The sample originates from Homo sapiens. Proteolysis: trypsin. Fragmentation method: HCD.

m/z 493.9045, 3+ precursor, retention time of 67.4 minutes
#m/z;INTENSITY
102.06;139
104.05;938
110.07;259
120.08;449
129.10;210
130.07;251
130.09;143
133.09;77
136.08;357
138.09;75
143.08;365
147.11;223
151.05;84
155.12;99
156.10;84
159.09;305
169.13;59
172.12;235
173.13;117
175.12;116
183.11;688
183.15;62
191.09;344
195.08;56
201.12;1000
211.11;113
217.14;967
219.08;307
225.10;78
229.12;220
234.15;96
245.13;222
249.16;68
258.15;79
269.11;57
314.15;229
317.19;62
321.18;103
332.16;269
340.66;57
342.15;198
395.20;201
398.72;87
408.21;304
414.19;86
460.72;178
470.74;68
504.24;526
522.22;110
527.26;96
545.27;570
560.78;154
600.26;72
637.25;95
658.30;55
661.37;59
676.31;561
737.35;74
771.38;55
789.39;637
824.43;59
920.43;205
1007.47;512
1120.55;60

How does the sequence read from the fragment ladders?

The neutral mass of the precursor (m/z 493.9045, 3+) is 1478.692 Da.

y-ion series, C-terminus onward, starting at 19.018 (water plus a proton):
y1 147.11: +128.09 = K
y2 234.15: +87.04 = S
y3 321.18: +87.03 = S
y4 408.21: +87.03 = S
y5 545.27: +137.06 = H
y6 676.31: +131.04 = M
y7 789.39: +113.08 = L/I
y8 920.43: +131.04 = M
y9 1007.47: +87.04 = S
y10 1120.55: +113.08 = L/I
Mass difference, last y ion to MH+: 359.15 = an unread stretch

Together the steps give {359.15}LSMLMHSSSK, with each open stretch written as its mass. Any L could be I.

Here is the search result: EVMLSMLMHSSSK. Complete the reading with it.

EVM accounts for the 359.15 gap (calc. 359.151).
Calculated mass 1478.693 Da; observed 1478.692 Da.

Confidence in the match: confident
What each peak is: 201.12: a2+, 217.14: internal ML-CO, 104.05: Imm-M, 789.39: y7+, 545.27: y5+, 676.31: y6+, 504.24: y9++, 1007.47: y9+, 191.09: internal SM-CO, 219.08: internal SM, 408.21: y4+, 332.16: a3+, 110.07: Imm-H, 147.11: y1+, 245.13: internal ML, 229.12: b2+, 129.10: y1-H2O+, 920.43: y8+, 395.20: y7++, 342.15: b3-H2O+, 460.72: y8++, 560.78: y10++, 130.09: y1-NH3+, 102.06: a1+, 211.11: b2-H2O+, 321.18: y3+, 234.15: y2+, 527.26: y5-H2O+, 225.10: internal HS, 1120.55: y10+, 269.11: internal MH, 658.30: y6-H2O+, 771.38: y7-H2O+